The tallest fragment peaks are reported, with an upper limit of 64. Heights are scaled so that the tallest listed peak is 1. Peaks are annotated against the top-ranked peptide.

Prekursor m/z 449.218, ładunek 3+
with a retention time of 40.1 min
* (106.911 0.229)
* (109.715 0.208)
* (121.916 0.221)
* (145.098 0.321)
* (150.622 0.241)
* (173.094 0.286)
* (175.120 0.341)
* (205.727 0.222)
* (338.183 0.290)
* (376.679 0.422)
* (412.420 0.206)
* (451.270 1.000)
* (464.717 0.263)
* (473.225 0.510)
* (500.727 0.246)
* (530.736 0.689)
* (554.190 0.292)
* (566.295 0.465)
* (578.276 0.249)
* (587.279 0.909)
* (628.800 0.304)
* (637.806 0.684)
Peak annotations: none
First choice: not identified

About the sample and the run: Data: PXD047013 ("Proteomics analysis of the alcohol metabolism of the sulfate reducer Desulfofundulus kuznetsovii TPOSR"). The specimen is from Desulfofundulus sp. TPOSR. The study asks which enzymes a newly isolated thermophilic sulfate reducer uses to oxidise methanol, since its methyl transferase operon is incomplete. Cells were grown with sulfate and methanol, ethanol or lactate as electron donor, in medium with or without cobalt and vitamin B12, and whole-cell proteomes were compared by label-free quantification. Sample details: strain: TPOSR (DSM 110707); genome: GCF_011393055.1; material: cells; treatment: methanol (20 mM) as electron donor; time: mid-exponential phase. The proteins were cleaved with trypsin. The fragmentation method was HCD, and the measurements were made on Orbitrap Exploris 480.